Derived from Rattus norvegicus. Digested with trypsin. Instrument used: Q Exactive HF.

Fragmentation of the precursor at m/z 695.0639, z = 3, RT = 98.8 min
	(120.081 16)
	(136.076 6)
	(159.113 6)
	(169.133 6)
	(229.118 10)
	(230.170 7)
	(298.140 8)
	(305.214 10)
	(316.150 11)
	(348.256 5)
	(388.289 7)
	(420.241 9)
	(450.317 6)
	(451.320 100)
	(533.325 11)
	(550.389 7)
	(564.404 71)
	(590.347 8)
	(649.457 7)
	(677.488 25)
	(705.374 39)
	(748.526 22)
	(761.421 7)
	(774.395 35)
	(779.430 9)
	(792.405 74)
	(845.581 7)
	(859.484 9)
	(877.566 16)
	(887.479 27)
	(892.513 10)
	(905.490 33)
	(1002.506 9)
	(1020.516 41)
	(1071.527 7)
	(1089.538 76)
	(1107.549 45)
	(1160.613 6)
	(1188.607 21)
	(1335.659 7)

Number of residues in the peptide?
14 amino acid residues.

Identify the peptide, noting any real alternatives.
* [TMTpro]-DLGDSLDSVEALLK[TMTpro]: 0.99

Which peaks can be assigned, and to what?
229.118 is int. LD, 298.140 is int. DSL-H2O, 305.214 is cleaved tag, 316.150 is int. DSL, 420.241 is b1, 451.320 is y1, 533.325 is b2, 564.404 is y2, 590.347 is b3, 677.488 is y3, 705.374 is b4, 748.526 is y4, 774.395 is b5-H2O, 792.405 is b5, 877.566 is y5, 887.479 is b6-H2O, 905.490 is b6, 1002.506 is b7-H2O, 1020.516 is b7, 1089.538 is b8-H2O, 1107.549 is b8, 1188.607 is b9-H2O, 1335.659 is b10